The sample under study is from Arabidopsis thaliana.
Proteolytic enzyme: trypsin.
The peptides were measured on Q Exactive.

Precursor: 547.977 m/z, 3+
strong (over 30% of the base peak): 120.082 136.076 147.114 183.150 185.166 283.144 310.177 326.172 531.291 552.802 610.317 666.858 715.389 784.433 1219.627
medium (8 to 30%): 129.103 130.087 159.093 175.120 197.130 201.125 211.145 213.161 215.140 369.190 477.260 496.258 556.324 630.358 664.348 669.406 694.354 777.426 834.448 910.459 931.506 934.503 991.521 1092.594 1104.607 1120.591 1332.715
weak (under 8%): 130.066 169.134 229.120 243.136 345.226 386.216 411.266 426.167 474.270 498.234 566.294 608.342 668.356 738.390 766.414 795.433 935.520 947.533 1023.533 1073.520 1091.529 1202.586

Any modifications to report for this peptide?
Nope.

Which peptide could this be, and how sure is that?
LVPLDLGNRPAWYK [firm, 99%]

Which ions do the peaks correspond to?
  147.114 y1
  310.177 y2
  496.258 y3
  664.348 y5
  934.503 y7
  991.521 y8
  1104.607 y9
  552.802 y9++
  1219.627 y10
  610.317 y10++
  1332.715 y11
  666.858 y11++
  715.389 y12++
  477.260 y12+++
  213.161 b2
  129.103 y1-H2O
  130.087 y1-NH3
  1202.586 y10-NH3
  185.166 a2
  169.134 internal VP-CO
  183.150 internal PL-CO
  197.130 internal VP
  201.125 internal LD-CO
  211.145 internal PL
  229.120 internal LD
  326.172 internal PLD
  136.076 immonium Y
  159.093 immonium W